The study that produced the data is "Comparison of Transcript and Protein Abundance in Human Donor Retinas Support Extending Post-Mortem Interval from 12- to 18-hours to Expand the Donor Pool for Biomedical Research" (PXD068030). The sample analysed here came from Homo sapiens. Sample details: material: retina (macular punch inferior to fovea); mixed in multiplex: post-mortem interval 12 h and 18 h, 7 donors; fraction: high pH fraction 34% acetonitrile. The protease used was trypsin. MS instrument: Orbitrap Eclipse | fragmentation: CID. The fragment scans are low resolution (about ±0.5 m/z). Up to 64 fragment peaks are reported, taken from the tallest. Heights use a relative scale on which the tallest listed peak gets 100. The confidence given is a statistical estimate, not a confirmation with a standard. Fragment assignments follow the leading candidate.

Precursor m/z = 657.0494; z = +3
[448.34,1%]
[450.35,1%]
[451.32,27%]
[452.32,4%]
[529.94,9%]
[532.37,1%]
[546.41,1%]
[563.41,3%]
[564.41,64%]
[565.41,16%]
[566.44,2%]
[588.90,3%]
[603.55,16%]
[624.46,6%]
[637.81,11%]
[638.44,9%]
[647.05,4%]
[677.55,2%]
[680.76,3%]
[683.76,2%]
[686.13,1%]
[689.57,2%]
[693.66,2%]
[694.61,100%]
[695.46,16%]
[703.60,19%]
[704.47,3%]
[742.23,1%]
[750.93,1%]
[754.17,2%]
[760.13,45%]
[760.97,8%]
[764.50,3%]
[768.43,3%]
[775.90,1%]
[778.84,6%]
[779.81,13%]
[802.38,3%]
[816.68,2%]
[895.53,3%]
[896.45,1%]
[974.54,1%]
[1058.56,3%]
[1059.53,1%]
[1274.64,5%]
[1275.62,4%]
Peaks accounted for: 451.32 (y1) | 564.41 (y2) | 677.55 (y3) | 764.50 (y4) | 768.43 (y10^2+) | 895.53 (b5) | 1058.56 (b6) | 529.94 (b6^2+) | 603.55 (b7^2+) | 647.05 (b8^2+) | 703.60 (b9^2+) | 760.13 (b10^2+) | 1274.64 (b8-18) | 637.81 (b8-18^2+) | 694.61 (b9-18^2+) | 452.32 (y1 13C) | 565.41 (y2 13C) | 896.45 (b5 13C) | 1059.53 (b6 13C)
Best hit: (tmtpro)-ELSNFYFSIIK(tmtpro)
How sure: 0.99
Alternative assignments: -
Mods: a TMTpro tag on the N-terminus and a TMTpro tag on K11
Bond coverage: 7 of 10
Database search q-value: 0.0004
Organism: Homo sapiens
Neutral mass: 1968.126 Da
Order not fixed by the main ion series: L2-F5